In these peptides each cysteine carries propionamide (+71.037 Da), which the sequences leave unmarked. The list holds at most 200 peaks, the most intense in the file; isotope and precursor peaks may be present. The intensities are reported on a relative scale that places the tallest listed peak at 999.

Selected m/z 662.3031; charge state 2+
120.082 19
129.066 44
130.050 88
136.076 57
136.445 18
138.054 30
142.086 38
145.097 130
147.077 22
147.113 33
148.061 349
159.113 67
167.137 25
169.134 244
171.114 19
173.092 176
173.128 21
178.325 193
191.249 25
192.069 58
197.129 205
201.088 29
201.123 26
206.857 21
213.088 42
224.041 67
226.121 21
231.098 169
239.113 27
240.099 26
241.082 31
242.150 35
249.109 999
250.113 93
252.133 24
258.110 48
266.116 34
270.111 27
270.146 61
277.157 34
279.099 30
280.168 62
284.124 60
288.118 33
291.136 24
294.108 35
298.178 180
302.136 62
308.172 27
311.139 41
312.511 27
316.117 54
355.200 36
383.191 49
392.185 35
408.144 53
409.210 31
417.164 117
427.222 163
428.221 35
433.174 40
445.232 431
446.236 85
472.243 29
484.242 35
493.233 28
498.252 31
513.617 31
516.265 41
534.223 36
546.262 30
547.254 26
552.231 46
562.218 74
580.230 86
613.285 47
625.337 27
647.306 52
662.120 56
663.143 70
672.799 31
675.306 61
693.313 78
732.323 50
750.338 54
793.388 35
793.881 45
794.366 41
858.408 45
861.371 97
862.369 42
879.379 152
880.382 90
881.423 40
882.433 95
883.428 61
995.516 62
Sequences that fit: {"TAEDYLGEPVTE": "99%"}
Elemental formula: C57H86N12O24 | Theoretical neutral mass: 1322.5878 Da | Measured neutral mass: 1322.592 Da | Residues the ladder does not order: T1-A2, P9-V10
Marked peaks:
* 148.061 = y1
* 249.109 = y2
* 445.232 = y4
* 173.092 = b2
* 302.136 = b3
* 417.164 = b4
* 580.230 = b5
* 693.313 = b6
* 750.338 = b7
* 879.379 = b8
* 130.050 = y1-H2O
* 231.098 = y2-H2O
* 427.222 = y4-H2O
* 613.285 = y6-H2O
* 284.124 = b3-H2O
* 562.218 = b5-H2O
* 675.306 = b6-H2O
* 732.323 = b7-H2O
* 861.371 = b8-H2O
* 145.097 = a2
* 552.231 = a5
* 169.134 = int. PV-CO
* 171.114 = int. LG
* 173.128 = int. VT-CO
* 197.129 = int. PV
* 201.088 = int. AE
* 201.123 = int. VT
* 277.157 = int. YL
* 279.099 = int. DY
* 280.168 = int. PVT-H2O
* 298.178 = int. PVT
* 316.117 = int. AED
* 383.191 = int. GEPV
* 392.185 = int. DYL
* 408.144 = int. EDY
* 136.076 = Y immonium
* 250.113 = y2 M+1
* 428.221 = y4-H2O M+1
* 446.236 = y4 M+1
* 862.369 = b8-H2O M+1
* 880.382 = b8 M+1

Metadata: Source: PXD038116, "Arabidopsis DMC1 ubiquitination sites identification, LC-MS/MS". The study asks how the meiotic recombinase DMC1 of Arabidopsis is ubiquitinated and degraded. Recombinant DMC1 expressed in and purified from E. coli was ubiquitinated in vitro and analysed by LC-MS/MS to map ubiquitinated lysines. Recorded for this sample: organism: Arabidopsis thaliana; material: recombinant DMC1 protein purified from Escherichia coli; treatment: in vitro ubiquitination assay. Digestion: trypsin. Data were collected on Orbitrap Fusion Lumos.